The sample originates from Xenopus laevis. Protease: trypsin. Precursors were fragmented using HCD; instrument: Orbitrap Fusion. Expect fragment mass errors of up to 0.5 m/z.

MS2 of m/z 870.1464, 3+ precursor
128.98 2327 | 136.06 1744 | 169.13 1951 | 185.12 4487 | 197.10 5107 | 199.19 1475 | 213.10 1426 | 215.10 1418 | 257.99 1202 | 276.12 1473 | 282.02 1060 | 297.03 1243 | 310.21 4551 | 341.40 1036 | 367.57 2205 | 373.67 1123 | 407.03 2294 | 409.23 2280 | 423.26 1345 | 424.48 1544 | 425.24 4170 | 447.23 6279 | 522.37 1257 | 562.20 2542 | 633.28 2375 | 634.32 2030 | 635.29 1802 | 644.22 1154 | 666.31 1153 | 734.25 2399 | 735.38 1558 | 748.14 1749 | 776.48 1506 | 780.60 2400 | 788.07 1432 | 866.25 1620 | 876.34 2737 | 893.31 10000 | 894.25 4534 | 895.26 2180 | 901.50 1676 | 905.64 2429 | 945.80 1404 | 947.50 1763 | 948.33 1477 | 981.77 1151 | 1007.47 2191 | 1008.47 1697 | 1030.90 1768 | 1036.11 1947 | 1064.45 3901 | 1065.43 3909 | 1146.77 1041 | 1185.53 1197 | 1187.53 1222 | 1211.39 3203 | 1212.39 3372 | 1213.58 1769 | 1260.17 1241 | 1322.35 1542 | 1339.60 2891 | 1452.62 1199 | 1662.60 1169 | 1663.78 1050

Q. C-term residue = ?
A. Arginine [R].

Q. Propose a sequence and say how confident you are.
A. LVPVIPAQQPLLQFGNPYASQATR (0.99)

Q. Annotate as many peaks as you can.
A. 893.31 = y(8) | 447.23 = y(8)++ | 310.21 = b(3) | 894.25 = y(8) isotope | 185.12 = a(2) | 1064.45 = y(10) | 1211.39 = y(11) | 1339.60 = y(12) | 876.34 = y(8)-NH3 | 562.20 = y(5) | 633.28 = y(6) | 409.23 = b(4) | 1007.47 = y(9) | 136.06 = imm Y | 1008.47 = y(9) isotope | 276.12 = y(2) | 213.10 = b(2) | 522.37 = b(5) | 1452.62 = y(13)

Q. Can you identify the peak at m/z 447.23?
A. Peak at m/z 447.23, assigned y(8)++: the last 8 residues (PYASQATR), charge 2+.

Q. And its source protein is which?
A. Tax1 binding protein 1 S homeolog isoform X1 (tax1bp1.S, A0A8J1L236), residues 660 to 683 (shared; other genes: 1).